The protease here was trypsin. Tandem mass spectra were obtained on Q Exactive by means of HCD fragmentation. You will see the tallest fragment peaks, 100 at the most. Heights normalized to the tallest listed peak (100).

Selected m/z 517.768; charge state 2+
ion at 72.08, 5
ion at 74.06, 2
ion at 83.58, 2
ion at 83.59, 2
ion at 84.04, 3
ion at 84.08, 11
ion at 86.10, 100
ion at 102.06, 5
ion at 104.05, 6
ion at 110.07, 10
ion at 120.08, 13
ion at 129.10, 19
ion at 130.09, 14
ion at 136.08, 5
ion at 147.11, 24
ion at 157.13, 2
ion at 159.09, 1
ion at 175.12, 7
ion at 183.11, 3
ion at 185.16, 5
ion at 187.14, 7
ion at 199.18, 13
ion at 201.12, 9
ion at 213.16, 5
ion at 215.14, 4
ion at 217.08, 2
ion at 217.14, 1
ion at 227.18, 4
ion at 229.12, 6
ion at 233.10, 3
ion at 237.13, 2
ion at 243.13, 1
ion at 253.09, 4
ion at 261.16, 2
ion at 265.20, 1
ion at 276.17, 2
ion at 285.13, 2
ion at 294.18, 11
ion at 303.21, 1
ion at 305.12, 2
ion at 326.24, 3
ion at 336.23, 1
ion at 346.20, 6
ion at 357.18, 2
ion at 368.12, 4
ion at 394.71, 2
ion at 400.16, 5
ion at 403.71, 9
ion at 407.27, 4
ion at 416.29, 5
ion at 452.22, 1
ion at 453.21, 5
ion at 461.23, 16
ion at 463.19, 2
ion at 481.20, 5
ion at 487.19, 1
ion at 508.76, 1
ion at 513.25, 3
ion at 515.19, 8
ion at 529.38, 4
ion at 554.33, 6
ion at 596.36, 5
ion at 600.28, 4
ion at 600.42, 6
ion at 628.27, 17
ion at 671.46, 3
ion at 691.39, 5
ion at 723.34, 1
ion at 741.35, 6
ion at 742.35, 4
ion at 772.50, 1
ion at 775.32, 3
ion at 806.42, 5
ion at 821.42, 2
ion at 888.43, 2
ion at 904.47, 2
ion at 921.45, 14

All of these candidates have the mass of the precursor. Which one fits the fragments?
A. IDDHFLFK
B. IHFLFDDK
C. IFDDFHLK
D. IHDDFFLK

Which one? A, IDDHFLFK. Count of matched b and y ions: 15 for A, 4 for B, 5 for C and 8 for D.

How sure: very high, 99%
Labelled peaks: 86.10 imm(L/I), 147.11 y(1), 129.10 y(1)-H2O, 628.27 b(5), 461.23 y(7)²⁺, 921.45 y(7), 130.09 y(1)-NH3, 120.08 imm(F), 294.18 y(2), 84.08 imm(K-NH3), 110.07 imm(H), 201.12 a(2), 403.71 y(6)²⁺, 515.19 int DDHF, 229.12 b(2), 554.33 y(4), 741.35 b(6), 346.20 y(5)²⁺, 806.42 y(6), 691.39 y(5), 400.16 int DHF, 481.20 b(4), 453.21 a(4), 600.28 a(5), 368.12 int DDH, 407.27 y(3), 253.09 int DH, 513.25 int DHFL, 276.17 y(2)-H2O, 394.71 y(6)-H2O²⁺, 285.13 int HF, 888.43 b(7), 261.16 int FL, 463.19 b(4)-H2O, 508.76 prec-H2O²⁺, 452.22 y(7)-H2O²⁺, 723.34 b(6)-H2O